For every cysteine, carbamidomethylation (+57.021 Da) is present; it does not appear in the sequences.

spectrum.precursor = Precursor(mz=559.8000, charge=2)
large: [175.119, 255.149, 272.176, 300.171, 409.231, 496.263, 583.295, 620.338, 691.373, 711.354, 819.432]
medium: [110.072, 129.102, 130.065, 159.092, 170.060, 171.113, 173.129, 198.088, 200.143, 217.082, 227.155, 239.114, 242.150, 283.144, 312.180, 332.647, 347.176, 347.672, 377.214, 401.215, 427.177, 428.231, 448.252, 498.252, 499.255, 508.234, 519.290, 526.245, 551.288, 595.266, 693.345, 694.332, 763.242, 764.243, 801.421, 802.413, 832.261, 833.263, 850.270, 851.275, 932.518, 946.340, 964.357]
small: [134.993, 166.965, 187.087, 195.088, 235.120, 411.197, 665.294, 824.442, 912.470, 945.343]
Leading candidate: WLQATAATTR
Chance of being right: 0.99
PTMs: none
Precursor mass error: -2.3 ppm
Share of listed intensity explained: 41%
Protein: Diphthine methyltransferase (DPH7, Q9BTV6)
Precursor neutral mass: 1117.585 Da
Ions assigned: 159.09 [imm. W], 175.12 [y(1)], 242.15 [int(LQ)], 272.18 [a(2)], 300.17 [b(2)], 377.21 [y(3)], 401.22 [y(8)-H2O^2+], 428.23 [b(3)], 448.25 [y(4)], 519.29 [y(5)], 551.29 [prec-NH3^2+], 620.34 [y(6)], 691.37 [y(7)], 801.42 [y(8)-H2O], 802.41 [y(8)-NH3], 819.43 [y(8)], 932.52 [y(9)]

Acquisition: The material is from Homo sapiens. Fragmentation by HCD.